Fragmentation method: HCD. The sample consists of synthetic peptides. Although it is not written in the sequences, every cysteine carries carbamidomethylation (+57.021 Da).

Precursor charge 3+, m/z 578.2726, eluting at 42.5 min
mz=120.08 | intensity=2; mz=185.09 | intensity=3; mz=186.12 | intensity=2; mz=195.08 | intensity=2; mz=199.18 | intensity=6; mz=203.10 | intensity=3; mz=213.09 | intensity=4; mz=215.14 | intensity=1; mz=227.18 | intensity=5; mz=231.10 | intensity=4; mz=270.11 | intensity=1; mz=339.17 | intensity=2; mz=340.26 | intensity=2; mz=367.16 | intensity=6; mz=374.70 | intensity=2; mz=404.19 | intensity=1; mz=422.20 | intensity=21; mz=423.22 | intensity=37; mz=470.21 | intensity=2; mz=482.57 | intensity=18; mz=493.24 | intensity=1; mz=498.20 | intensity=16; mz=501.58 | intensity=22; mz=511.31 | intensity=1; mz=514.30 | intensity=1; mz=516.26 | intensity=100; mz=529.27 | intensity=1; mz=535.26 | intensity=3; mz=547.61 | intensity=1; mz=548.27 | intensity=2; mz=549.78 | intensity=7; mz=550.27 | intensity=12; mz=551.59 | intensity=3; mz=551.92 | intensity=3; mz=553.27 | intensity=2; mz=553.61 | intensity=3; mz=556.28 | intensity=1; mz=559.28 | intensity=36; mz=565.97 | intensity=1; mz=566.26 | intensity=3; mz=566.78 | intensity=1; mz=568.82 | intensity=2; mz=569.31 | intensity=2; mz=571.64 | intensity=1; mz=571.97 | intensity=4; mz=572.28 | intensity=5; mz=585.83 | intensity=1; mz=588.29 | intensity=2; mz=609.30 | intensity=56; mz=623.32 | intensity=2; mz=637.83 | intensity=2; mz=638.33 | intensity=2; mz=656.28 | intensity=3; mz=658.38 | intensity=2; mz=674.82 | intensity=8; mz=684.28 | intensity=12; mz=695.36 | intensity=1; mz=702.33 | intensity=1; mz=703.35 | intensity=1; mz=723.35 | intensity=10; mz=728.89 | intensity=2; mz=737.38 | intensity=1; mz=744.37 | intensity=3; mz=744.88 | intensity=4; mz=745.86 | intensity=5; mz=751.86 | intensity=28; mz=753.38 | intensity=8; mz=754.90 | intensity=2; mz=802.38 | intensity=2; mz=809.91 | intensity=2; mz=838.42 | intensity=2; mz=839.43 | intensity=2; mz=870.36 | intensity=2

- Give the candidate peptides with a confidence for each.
  ETGPMWWPSLRCGR
How sure: 0.99

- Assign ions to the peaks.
  internal-PS at 185.09, a2+ at 203.10, b2-H2O+ at 213.09, b2+ at 231.10, b3-H2O+ at 270.11, b4-H2O+ at 367.16, y6++ at 374.70, y7++ at 423.22, y11+++ at 482.57, b5-H2O+ at 498.20, y12+++ at 501.58, y8++ at 516.26, y13+++ at 535.26, y4+ at 548.27, y9++ at 609.30, y10++ at 674.82, b6-H2O+ at 684.28, y11++ at 723.35, y12++ at 751.86, y13++ at 802.38, b7-H2O+ at 870.36